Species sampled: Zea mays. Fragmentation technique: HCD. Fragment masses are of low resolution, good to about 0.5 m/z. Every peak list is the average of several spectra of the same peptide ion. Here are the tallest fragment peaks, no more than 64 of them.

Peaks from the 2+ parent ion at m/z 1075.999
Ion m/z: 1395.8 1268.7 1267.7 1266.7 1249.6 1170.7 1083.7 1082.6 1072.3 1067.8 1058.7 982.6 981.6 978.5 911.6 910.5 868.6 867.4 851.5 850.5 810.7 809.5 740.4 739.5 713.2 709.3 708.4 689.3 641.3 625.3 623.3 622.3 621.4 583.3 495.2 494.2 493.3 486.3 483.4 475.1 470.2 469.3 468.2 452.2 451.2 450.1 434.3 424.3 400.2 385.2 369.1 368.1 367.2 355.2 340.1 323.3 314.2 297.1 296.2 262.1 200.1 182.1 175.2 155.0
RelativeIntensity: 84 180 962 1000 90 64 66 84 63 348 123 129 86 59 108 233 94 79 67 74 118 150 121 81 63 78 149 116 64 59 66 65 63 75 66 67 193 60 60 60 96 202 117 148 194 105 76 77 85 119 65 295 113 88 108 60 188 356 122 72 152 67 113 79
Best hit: QANATN[Deamidated]GVQPSTATTSQGSSSR
How sure: 98%
Mods: deamidation on N6; Theoretical neutral mass: 2149.9836 Da; Explained intensity: 69%; Backbone bonds with an ion: 15 of 21; Order taken from the database: Q1-A2, N6-Q9, G18-S20
Fragment assignments:
ion	m/z
y13	1266.7
y13 isotope	1267.7
b3-NH3	297.1
b4-NH3	368.1
y9	910.5
b5-NH3	469.3
y5	493.3
b3	314.2
b2	200.1
y8	809.5
y7	708.4
b10	982.6
b3-H2O	296.2
b8-NH3	740.4
b4	385.2
b5-H2O	468.2
y1	175.2
b4-H2O	367.2
y9 isotope	911.6
b9-NH3	868.6
y13-NH3	1249.6
y10	981.6
y11	1082.6
b8-H2O	739.5
b9-H2O	867.4
y7 isotope	709.3
b6-H2O	583.3
y2	262.1
y5 isotope	494.2
b2-H2O	182.1
y11 isotope	1083.7
b4-NH3 isotope	369.1
b7-NH3	641.3
b12	1170.7
y6	621.4
b5	486.3